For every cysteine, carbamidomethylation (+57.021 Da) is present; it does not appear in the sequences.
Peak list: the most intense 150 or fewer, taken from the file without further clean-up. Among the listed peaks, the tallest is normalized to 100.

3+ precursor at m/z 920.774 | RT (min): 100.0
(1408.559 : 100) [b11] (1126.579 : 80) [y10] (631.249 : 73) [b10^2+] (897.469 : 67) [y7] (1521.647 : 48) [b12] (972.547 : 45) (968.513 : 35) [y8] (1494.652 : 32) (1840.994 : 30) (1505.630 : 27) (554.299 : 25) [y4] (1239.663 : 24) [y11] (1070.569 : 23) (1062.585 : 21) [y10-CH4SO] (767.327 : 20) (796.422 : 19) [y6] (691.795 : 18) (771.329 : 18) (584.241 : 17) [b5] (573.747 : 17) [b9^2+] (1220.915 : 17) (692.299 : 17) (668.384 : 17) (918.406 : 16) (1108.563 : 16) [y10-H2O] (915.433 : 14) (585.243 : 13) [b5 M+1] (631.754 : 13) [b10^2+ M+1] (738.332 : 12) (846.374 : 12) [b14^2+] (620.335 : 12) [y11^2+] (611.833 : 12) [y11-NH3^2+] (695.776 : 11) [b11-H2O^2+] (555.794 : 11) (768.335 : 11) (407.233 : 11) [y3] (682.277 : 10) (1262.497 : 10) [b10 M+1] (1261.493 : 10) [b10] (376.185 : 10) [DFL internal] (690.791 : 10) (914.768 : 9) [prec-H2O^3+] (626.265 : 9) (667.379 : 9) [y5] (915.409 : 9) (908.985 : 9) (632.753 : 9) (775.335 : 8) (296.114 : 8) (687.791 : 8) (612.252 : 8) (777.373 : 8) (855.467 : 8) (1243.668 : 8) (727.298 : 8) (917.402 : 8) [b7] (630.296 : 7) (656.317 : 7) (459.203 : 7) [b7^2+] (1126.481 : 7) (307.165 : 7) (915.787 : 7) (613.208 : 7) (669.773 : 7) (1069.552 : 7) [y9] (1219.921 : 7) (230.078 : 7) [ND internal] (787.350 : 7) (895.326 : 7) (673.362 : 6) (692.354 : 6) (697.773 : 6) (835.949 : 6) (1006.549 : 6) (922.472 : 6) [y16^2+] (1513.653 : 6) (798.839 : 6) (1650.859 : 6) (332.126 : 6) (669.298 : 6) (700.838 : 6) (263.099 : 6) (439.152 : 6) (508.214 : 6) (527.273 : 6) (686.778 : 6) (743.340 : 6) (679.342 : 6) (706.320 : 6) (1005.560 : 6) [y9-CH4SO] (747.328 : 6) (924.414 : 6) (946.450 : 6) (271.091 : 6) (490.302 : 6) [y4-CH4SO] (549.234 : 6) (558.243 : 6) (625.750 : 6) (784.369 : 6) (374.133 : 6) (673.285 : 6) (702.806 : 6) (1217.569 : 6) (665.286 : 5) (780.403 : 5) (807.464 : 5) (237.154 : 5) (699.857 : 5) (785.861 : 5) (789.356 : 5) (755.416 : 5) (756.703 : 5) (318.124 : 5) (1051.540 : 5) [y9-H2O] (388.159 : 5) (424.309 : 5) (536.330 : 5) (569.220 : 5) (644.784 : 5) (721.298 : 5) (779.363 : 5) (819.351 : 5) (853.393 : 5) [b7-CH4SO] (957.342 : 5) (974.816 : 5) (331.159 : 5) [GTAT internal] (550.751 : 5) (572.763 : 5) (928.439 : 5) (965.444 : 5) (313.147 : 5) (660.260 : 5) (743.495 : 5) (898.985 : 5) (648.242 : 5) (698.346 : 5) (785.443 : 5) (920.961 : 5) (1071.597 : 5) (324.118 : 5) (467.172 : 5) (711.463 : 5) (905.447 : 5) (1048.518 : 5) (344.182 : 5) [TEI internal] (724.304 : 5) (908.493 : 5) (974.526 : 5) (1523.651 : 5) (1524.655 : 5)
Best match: AM[Oxidation]HLDWFNDDFLIGTATEIFM[Oxidation]LK
ID confidence: very strong
Modified residues: oxidation on M2 and oxidation on M21; Calculated mass: 2759.2975 Da; Bond coverage: 14 of 22; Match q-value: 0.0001

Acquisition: Proteins were digested with trypsin. The measurements were made on timsTOF Pro.